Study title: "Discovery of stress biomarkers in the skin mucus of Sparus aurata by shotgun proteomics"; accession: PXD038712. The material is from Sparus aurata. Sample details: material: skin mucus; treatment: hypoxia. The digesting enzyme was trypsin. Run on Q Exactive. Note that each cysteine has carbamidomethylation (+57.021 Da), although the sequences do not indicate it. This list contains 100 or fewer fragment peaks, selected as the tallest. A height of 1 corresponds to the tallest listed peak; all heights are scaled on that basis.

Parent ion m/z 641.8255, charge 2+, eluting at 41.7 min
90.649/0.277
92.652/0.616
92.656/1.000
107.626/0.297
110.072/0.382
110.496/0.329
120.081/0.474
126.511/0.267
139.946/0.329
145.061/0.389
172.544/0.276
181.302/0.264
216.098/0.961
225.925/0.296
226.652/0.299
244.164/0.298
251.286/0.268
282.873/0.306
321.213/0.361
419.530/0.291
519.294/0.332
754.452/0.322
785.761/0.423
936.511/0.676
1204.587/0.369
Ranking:
1) SGAMPGAAPGPLEK - tentative
Precursor neutral mass: 1281.636 Da
Matched peaks:
m/z 936.511: y10
m/z 145.061: b2
m/z 216.098: b3